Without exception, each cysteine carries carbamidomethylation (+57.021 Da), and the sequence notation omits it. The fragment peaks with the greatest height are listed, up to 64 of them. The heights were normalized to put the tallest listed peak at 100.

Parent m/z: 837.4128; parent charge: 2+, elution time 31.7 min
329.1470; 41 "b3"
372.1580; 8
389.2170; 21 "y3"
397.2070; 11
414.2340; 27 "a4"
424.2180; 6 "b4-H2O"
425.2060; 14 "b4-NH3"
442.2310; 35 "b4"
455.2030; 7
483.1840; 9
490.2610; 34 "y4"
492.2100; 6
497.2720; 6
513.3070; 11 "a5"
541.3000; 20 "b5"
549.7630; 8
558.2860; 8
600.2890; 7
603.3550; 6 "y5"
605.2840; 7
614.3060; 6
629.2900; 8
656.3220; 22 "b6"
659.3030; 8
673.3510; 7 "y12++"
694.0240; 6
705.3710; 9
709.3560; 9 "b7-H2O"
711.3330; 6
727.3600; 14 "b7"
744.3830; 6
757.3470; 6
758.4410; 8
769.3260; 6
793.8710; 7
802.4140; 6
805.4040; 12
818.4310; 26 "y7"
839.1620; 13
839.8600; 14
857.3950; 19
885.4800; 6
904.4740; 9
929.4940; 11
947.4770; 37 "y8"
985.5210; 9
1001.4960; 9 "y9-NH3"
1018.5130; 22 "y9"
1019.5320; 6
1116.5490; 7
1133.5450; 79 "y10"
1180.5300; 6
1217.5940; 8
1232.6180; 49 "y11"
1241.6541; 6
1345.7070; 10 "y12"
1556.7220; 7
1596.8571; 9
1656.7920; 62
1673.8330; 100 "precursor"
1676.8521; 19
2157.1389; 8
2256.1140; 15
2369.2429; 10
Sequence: VNDIVDAENTLTNQK
Match confidence: 0.90
Other candidates: none in contention
Molecular formula: C69H116N20O28
Matched intensity: 59%
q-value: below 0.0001
Protein: DUF4349 domain-containing protein (SAMN05444388_106126, A0A1M5PZ64)
Position in protein: 195-209
Species: Flavobacterium johnsoniae
Neutral mass: 1672.811 Da

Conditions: The material is from Flavobacterium johnsoniae. Digest: trypsin. Data were collected on timsTOF Pro.